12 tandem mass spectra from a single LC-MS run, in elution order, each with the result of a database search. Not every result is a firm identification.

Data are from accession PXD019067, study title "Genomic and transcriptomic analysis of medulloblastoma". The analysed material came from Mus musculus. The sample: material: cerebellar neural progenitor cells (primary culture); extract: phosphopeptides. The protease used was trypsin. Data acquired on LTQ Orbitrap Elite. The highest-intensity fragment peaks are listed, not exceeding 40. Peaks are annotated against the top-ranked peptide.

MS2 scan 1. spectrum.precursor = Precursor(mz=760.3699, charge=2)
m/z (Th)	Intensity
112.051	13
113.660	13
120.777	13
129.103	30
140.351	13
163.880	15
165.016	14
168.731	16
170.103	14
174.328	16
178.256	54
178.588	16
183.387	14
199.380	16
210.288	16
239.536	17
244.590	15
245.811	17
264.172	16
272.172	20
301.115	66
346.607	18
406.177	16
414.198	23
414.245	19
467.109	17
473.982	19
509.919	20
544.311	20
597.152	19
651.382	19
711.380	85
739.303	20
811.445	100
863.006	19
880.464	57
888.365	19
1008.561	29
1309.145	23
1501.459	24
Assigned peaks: 272.172 y2; 301.115 b3; 414.198 b4; 414.245 y4; 711.380 prec-H3PO4++; 811.445 y8; 880.464 b9-H3PO4; 1008.561 y10-H3PO4
Leading candidate: DANIKS[Phospho]PTAQAAPR
Est. probability: 90%
Modified residues: phosphorylation on S6 | Formula: C60H103N20O24P | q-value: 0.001 | From protein: Isoform 6 of KH domain-containing RNA-binding protein QKI (Qki, Q9QYS9-6) | Location: 206-219

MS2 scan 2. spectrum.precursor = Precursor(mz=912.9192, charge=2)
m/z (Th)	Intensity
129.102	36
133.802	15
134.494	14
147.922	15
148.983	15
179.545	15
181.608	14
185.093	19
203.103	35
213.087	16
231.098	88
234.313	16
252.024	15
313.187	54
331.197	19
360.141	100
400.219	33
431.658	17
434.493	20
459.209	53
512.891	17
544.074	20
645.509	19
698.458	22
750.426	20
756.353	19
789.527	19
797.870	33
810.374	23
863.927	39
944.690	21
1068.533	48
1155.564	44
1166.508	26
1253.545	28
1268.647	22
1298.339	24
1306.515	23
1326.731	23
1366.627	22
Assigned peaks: 129.102 y1-H2O; 185.093 internal SP; 203.103 a2; 213.087 b2-H2O; 231.098 b2; 313.187 y3-H2O; 331.197 y3; 360.141 b3; 400.219 y4-H3PO4; 459.209 b4; 797.870 y15++; 810.374 y7; 863.927 prec-H3PO4++; 1068.533 y11-H3PO4; 1155.564 y12-H3PO4; 1166.508 y11; 1253.545 y12; 1268.647 y13-H3PO4; 1366.627 y13
Leading candidate: TEEVLSPDGSPSKS[Phospho]PSK
Est. probability: 85%
Close rivals: TEEVLSPDGSPSKSPS[Phospho]K (10%)
Localization is not certain.
Modified residues: phosphorylation on S14 | Formula: C73H122N19O33P | From protein: Gamma-adducin (Add3, Q9QYB5) | Location: 668-684

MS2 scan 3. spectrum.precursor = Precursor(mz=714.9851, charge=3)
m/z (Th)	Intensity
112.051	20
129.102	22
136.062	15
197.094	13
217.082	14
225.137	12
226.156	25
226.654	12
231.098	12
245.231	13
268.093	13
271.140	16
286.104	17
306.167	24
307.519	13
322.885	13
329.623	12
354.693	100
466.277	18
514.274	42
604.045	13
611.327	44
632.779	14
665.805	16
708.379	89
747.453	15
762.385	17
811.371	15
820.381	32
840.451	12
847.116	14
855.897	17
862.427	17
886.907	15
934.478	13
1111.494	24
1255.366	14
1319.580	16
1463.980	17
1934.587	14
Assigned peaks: 217.082 internal ES; 226.156 internal PK; 231.098 internal TE; 286.104 b3-H2O; 306.167 y6++; 354.693 y7++; 514.274 y5; 611.327 y6; 708.379 y7; 811.371 y15-H2O++; 820.381 y15++; 855.897 y16++; 934.478 y9; 1111.494 b11-H3PO4
Leading candidate: DSTEAPKPESS[Phospho]PEPPPGQGR
Est. probability: 55%
Close rivals: DSTEAPKPES[Phospho]SPEPPPGQGR (30%)
Localization is not certain.

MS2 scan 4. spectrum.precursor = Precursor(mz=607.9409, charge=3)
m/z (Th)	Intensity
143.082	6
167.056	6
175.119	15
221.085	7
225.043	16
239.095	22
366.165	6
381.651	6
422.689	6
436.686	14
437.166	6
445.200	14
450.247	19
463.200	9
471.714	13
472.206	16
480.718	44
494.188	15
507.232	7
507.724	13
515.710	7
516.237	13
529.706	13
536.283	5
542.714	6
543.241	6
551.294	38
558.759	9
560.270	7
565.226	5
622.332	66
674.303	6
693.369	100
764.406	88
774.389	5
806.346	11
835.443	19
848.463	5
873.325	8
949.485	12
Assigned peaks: 143.082 internal AA; 175.119 y1; 437.166 b8++; 445.200 b9-H3PO4++; 450.247 y3; 480.718 b10-H3PO4++; 494.188 b9++; 516.237 b11-H3PO4++; 529.706 b10++; 551.294 y4; 565.226 b11++; 622.332 y5; 693.369 y6; 764.406 y7; 835.443 y8; 873.325 b8; 949.485 y9
Leading candidate: TGS[Phospho]QHGPQNAAAATFQR
Est. probability: 50%
Close rivals: T[Phospho]GSQHGPQNAAAATFQR (45%)
Localization is not certain.
From protein: Catenin delta-2 (Ctnnd2, O35927) | Location: 469-485

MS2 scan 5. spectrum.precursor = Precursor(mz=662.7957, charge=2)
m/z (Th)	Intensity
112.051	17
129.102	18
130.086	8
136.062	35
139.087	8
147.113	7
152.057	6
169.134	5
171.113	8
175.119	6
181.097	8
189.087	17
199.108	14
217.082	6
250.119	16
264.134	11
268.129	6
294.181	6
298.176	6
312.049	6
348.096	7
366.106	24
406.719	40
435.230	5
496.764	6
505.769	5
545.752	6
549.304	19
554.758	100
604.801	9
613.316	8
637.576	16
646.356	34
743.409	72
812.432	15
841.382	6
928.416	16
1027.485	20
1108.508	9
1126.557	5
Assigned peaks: 129.102 y1-H2O; 130.086 y1-NH3; 147.113 y1; 171.113 internal PT-CO; 181.097 internal PT-H2O; 189.087 a2; 199.108 internal PT; 217.082 b2; 294.181 y2; 348.096 internal PTS[Phospho]-H2O; 366.106 internal PTS[Phospho]; 406.719 y8-H3PO4++; 505.769 y10-H3PO4++; 545.752 y10-H2O++; 549.304 y5; 554.758 y10++; 646.356 y6; 743.409 y7; 812.432 y8-H3PO4; 1108.508 y10
Leading candidate: SEPTS[Phospho]PPPSAFK
Est. probability: 98%
Modified residues: phosphorylation on S5 | Formula: C56H86N13O22P | From protein: Proline and serine-rich protein 1 (Proser1, Q5PRE5) | Location: 592-603

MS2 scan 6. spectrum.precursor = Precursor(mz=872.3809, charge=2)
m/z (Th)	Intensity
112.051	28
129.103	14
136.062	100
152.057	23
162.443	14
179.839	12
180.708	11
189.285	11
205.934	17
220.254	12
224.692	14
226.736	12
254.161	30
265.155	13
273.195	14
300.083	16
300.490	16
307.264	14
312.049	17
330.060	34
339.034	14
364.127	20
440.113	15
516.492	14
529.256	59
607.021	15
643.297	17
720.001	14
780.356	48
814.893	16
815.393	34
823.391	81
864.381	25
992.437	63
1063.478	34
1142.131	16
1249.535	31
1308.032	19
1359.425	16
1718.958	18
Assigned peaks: 364.127 b3-H2O; 529.256 y4; 643.297 y5; 780.356 y6; 823.391 prec-H3PO4++; 992.437 y8; 1063.478 y9; 1249.535 y11
Leading candidate: S[Phospho]LTLDAAPDHNPPC[Carbamidomethyl]R
Est. probability: 85%
Modified residues: phosphorylation on S1 and carbamidomethylation on C14 | Formula: C69H111N22O27PS | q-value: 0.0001 | From protein: Next to BRCA1 gene 1 protein (Nbr1, P97432) | Location: 657-671

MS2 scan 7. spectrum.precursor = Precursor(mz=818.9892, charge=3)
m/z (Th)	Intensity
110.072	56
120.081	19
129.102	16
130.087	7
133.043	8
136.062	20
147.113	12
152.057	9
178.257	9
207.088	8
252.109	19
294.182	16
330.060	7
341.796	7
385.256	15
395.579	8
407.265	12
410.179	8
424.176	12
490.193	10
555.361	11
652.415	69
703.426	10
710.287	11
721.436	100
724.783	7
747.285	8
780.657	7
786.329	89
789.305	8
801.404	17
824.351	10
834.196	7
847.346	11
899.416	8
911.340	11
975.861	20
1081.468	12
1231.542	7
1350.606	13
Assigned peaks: 110.072 imm. H; 120.081 imm. F; 129.102 y1-H2O; 130.087 y1-NH3; 133.043 imm. C(cam); 147.113 y1; 252.109 b2; 294.182 y2; 407.265 y3; 424.176 b7++; 710.287 b6; 786.329 prec-H3PO4+++; 789.305 b14-H3PO4++; 824.351 y14-H3PO4++; 847.346 b7; 911.340 b16-H3PO4++; 975.861 b17-H3PO4++; 1081.468 y9; 1350.606 y12-H3PO4
Leading candidate: HNQDSQHC[Carbamidomethyl]SLS[Phospho]GDEEDELFK
Est. probability: 65%
Close rivals: HNQDSQHC[Carbamidomethyl]S[Phospho]LSGDEEDELFK (35%)
Localization is not certain.
From protein: FK506-binding protein 15 (Fkbp15, Q6P9Q6) | Location: 1149-1168

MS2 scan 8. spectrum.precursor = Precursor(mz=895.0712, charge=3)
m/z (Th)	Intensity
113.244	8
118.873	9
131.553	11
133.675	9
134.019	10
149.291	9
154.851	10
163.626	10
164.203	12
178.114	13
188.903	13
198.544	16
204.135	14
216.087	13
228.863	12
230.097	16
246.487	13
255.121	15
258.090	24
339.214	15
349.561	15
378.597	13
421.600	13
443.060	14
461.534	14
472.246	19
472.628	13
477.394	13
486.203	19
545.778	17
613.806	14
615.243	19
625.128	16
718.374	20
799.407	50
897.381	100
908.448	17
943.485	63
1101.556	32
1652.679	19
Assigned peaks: 204.135 y2; 230.097 internal PC[Carbamidomethyl]-CO; 258.090 internal PC[Carbamidomethyl]; 339.214 b3-H3PO4; 472.246 y9++; 486.203 internal PC[Carbamidomethyl]VE; 615.243 internal PC[Carbamidomethyl]VEE; 718.374 y7; 799.407 b8-H3PO4; 897.381 b8; 943.485 y9; 1101.556 y11
Leading candidate: RIS[Phospho]SSSAQPC[Carbamidomethyl]VEEASAPQDSLAQGK
Est. probability: 35%
Close rivals: RISSSS[Phospho]AQPC[Carbamidomethyl]VEEASAPQDSLAQGK (25%); RISSS[Phospho]SAQPC[Carbamidomethyl]VEEASAPQDSLAQGK (15%); RISS[Phospho]SSAQPC[Carbamidomethyl]VEEASAPQDSLAQGK (15%)
Localization is not certain.
From protein: Probable helicase with zinc finger domain (Helz, Q6DFV5) | Location: 1783-1807

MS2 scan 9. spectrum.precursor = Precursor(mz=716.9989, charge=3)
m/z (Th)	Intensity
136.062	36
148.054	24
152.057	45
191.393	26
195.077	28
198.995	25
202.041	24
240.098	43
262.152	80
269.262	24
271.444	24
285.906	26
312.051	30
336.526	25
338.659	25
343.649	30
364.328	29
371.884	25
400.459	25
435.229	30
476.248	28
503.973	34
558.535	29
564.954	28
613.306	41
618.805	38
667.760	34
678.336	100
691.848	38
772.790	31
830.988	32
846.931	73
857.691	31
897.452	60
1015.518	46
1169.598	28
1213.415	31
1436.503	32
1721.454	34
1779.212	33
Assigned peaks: 262.152 y2; 476.248 y4; 613.306 y5; 691.848 y12++; 846.931 y15++; 897.452 y16++; 1015.518 y9
Leading candidate: S[Phospho]TSTPNVHMVSTTLHVDSR
Est. probability: 65%
Close rivals: ST[Phospho]STPNVHMVSTTLHVDSR (10%); STS[Phospho]TPNVHMVSTTLHVDSR (10%)
Localization is not certain.
From protein: RAF proto-oncogene serine/threonine-protein kinase (Raf1, Q99N57) | Location: 257-275

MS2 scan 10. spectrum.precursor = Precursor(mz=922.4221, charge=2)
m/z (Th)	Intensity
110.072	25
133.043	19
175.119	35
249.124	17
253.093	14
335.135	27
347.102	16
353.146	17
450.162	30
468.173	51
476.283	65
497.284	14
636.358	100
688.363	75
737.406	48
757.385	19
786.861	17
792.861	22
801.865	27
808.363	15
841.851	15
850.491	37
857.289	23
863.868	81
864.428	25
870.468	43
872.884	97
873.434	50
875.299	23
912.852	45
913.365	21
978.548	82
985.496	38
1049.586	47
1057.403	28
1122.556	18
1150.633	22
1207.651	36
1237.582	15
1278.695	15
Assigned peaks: 110.072 imm. H; 175.119 y1; 353.146 b4-H3PO4; 468.173 b5-H3PO4; 636.358 y5; 688.363 y14-H2O++; 737.406 y6; 850.491 y7; 873.434 prec-H3PO4++; 978.548 y9; 1049.586 y10; 1150.633 y11; 1207.651 y12; 1278.695 y13
Leading candidate: [Gln->pyro-Glu]-QAST[Phospho]DAGTAGALTPQHVR
Est. probability: 70%
Close rivals: [Gln->pyro-Glu]-QAS[Phospho]TDAGTAGALTPQHVR (25%)
Localization is not certain.
From protein: Transcriptional coactivator YAP1 (Yap1, P46938) | Location: 92-109

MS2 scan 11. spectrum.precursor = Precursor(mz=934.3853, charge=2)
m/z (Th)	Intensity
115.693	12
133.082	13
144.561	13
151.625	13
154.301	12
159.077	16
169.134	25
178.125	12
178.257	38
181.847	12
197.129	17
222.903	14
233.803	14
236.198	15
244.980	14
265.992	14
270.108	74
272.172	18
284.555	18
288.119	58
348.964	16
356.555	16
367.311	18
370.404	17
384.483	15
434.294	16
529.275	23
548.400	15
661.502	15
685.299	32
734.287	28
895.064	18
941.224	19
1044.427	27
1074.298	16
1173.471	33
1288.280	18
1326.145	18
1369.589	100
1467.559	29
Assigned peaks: 159.077 a2; 169.134 internal PV-CO; 197.129 internal PV; 270.108 b3-H2O; 272.172 y2; 288.119 b3; 529.275 y5; 685.299 y13-H3PO4++; 734.287 y13++; 1044.427 y10-H3PO4; 1173.471 y11-H3PO4; 1369.589 y13-H3PO4; 1467.559 y13
Leading candidate: DATIPVES[Phospho]DTDDEGAPR
Est. probability: 65%
Close rivals: DATIPVESDT[Phospho]DDEGAPR (25%)
Localization is not certain.
From protein: 60S ribosomal export protein NMD3 (Nmd3, Q99L48) | Location: 461-477

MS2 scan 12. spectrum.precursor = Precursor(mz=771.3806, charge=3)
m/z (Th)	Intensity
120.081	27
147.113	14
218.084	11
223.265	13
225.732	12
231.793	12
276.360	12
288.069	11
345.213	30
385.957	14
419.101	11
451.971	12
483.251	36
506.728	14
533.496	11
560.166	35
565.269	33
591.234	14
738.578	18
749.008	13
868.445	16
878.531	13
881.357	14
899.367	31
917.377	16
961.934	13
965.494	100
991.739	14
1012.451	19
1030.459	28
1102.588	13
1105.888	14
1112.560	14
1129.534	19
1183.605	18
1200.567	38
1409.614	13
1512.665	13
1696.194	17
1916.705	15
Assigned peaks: 120.081 imm. F; 147.113 y1; 345.213 y3; 483.251 y9++; 506.728 b8-H2O++; 565.269 b9++; 868.445 y8; 899.367 b7-H2O; 917.377 b7; 965.494 y9; 1012.451 b8-H2O; 1030.459 b8; 1112.560 y10; 1129.534 b9; 1183.605 y11; 1200.567 b10
Leading candidate: RY[Phospho]SDLTTLVAFPSSSVYPTK
Est. probability: 75%
Close rivals: RYS[Phospho]DLTTLVAFPSSSVYPTK (10%)
Localization is not certain.
From protein: DNA replication licensing factor MCM3 (Mcm3, P25206) | Location: 158-177